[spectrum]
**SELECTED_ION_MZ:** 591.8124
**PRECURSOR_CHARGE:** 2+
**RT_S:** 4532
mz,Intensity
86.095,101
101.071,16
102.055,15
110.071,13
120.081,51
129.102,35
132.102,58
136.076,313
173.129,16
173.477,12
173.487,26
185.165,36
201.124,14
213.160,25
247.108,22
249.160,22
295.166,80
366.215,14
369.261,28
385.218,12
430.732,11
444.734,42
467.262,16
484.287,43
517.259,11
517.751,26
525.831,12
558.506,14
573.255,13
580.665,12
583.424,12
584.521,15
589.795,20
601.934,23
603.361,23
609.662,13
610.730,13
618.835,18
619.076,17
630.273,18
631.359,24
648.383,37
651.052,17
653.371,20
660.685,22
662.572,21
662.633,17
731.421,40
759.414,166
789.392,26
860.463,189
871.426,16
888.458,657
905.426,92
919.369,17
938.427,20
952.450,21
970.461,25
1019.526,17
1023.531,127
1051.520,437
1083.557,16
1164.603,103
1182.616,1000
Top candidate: VLRDFQEYL
Posterior probability: 99%
Elemental formula: C55H83N13O16; Mass error: +1.8 ppm; Backbone bonds with an ion: 8 of 8; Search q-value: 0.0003; Protein: Nesprin-2 (SYNE2, Q8WXH0); Species: Homo sapiens; Stretches of unproven order: none
Explained peaks: 1182.616 -> prec | 888.458 -> b7 | 1051.520 -> b8 | 136.076 -> Y immonium | 860.463 -> a7 | 759.414 -> b6 | 1023.531 -> a8 | 86.095 -> L/I immonium | 295.166 -> y2 | 132.102 -> y1 | 120.081 -> F immonium | 484.287 -> b4 | 444.734 -> b7^2 | 731.421 -> a6 | 185.165 -> a2 | 369.261 -> b3 | 517.751 -> b8-NH3^2 | 213.160 -> b2 | 970.461 -> y7 | 631.359 -> b5 | 603.361 -> a5 | 952.450 -> y7-H2O | 467.262 -> b4-NH3 | 871.426 -> b7-NH3 | 101.071 -> Q immonium | 1083.557 -> y8 | 102.055 -> E immonium | 385.218 -> internal-LRD | 517.259 -> b8-H2O^2

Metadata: In terms of species, the sample is from Homo sapiens. Experimental condition: run type: fraction series; strain: SK-N-MC expressing HLA-A*02:01; material: cells; health: Ewing sarcoma; treatment: untreated; extract: HLA class I peptides (bb7.2 immunoprecipitation); fraction: 7. These are peptides measured without any protease digest. Instrument | Orbitrap Fusion.